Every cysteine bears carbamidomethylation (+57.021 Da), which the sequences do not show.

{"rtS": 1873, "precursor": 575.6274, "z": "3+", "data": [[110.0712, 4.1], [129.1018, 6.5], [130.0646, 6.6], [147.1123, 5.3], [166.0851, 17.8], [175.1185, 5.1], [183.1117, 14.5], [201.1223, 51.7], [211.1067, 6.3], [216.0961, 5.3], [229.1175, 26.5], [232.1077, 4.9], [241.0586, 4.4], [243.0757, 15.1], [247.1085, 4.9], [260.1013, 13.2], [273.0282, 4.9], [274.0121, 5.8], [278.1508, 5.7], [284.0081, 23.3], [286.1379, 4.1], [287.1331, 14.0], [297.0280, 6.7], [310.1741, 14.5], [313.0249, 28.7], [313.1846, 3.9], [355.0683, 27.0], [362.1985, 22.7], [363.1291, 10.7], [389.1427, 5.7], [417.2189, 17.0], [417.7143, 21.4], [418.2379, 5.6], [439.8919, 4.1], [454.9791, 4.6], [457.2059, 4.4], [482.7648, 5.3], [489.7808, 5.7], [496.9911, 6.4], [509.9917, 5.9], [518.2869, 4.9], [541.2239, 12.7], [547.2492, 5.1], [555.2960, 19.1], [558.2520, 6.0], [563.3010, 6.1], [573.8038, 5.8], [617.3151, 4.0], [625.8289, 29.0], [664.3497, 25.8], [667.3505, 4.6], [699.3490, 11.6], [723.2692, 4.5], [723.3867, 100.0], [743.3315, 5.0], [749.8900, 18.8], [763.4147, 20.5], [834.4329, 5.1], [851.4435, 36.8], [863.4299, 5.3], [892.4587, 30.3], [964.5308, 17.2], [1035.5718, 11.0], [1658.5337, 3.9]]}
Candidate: EVVM[Oxidation]SQAIQPAHATAR (confidence 0.99)
Mods: oxidation on M4
Chemical formula: C72H121N23O24S
Calculated mass: 1723.8676 Da
Mass error: -4.2 ppm
Backbone bonds with an ion: 10 of 15
Taxon: Homo sapiens
Annotated peaks:
| m/z | ion |
|---|---|
| 723.3867 | y7 |
| 201.1223 | a2 |
| 851.4435 | y8 |
| 625.8289 | y12^2 |
| 229.1175 | b2 |
| 362.1985 | y7^2 |
| 417.7143 | y8-NH3^2 |
| 555.2960 | y5 |
| 964.5308 | y9 |
| 417.2189 | y8-H2O^2 |
| 310.1741 | b3-H2O |
| 287.1331 | internal SQA |
| 699.3490 | y13^2 |
| 1035.5718 | y10 |
| 363.1291 | internal M[Oxidation]SQ |
| 211.1067 | b2-H2O |
| 573.8038 | y11-NH3^2 |
| 278.1508 | y5^2 |
| 418.2379 | y4 |
| 482.7648 | y9^2 |
| 216.0961 | internal SQ |
| 175.1185 | y1 |
| 834.4329 | y8-NH3 |
| 743.3315 | b7-H2O |
| 518.2869 | y10^2 |
| 247.1085 | internal VM[Oxidation] |
| 667.3505 | y13-CH4SO^2 |
| 457.2059 | b4-H2O |
| 110.0712 | imm(H) |
| 617.3151 | y12-NH3^2 |
| 313.1846 | internal QAI |

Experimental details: The sample material stems from Homo sapiens. Tandem mass spectra were obtained by HCD.